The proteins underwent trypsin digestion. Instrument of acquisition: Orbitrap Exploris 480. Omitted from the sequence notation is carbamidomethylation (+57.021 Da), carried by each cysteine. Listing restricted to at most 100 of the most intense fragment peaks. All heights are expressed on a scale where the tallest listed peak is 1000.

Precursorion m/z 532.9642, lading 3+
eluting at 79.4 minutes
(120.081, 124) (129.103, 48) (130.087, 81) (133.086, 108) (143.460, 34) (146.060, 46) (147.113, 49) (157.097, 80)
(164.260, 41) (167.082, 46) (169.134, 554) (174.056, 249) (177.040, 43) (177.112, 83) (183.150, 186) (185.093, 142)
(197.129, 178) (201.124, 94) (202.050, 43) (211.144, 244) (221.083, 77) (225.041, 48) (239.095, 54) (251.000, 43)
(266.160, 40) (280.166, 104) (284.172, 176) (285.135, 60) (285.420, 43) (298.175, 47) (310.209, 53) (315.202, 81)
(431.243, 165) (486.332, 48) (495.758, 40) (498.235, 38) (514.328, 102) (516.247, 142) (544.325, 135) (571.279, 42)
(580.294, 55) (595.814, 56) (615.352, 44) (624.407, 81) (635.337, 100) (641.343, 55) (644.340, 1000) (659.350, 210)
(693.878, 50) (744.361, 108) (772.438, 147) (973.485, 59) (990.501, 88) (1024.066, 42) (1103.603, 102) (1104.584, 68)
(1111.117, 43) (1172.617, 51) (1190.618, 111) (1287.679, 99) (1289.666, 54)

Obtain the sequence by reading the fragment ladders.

Precursor at m/z 532.9642 and 3+, hence neutral mass 1595.871 Da.

y-ion ladder, read starting at the C-terminus, from H2O plus a proton (19.018):
y1 147.113: +128.095 = K
y2 284.172: +137.059 = H
y3 431.243: +147.071 = F
y4 544.325: +113.082 = L/I
y5 659.350: +115.025 = D
y6 772.438: +113.088 = L/I
y? 990.501: +218.063 = a gap that fits A + M(+15.99), or M + S (order open)
y? 1103.603: +113.102 = L/I
y? 1190.618: +87.015 = S
y? 1287.679: +97.061 = P
Interval from the last y ion to the full peptide (MH+): 309.20 = residues left unassigned

b-ion series, N-terminus onward, starting at 1.007 (a proton):
b2 211.144: +210.137 = a gap that fits L/I + P (order open)
b3 310.209: +99.065 = V

Putting the steps together: [gap 210.137]VPSL[gap 218.063]LDLFHK. This is not a full sequence. Leu and Ile weigh the same, so both are written L.

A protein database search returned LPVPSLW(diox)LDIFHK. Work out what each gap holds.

LP weighs 210.137, for the gap of 210.137.
W(diox) weighs 218.069, for the gap of 218.063.
Total: 1595.871 Da calculated, 1595.871 Da from the precursor.

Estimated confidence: very likely, 90%
Fragment annotation:
644.340: y10 2+
169.134: internal PV-CO
211.144: b2
659.350: y5
183.150: a2
197.129: internal PV
284.172: y2
431.243: y3
772.438: y6
516.247: internal PSLW(diox)
185.093: internal PS
544.325: y4
120.081: Imm-F
1190.618: y9
744.361: internal PSLW(diox)LD
280.166: internal PSL-H2O
1103.603: y8
635.337: y10-H2O 2+
1287.679: y10
201.124: internal SL
990.501: y7
130.087: y1-NH3
157.097: internal PS-CO
285.135: internal FH
973.485: y7-NH3
595.814: y9 2+
641.343: y5-H2O
310.209: b3
1172.617: y9-H2O
693.878: y11 2+
147.113: y1
129.103: y1-H2O
298.175: internal PSL
167.082: internal PS-H2O
495.758: y7 2+
266.160: y2-H2O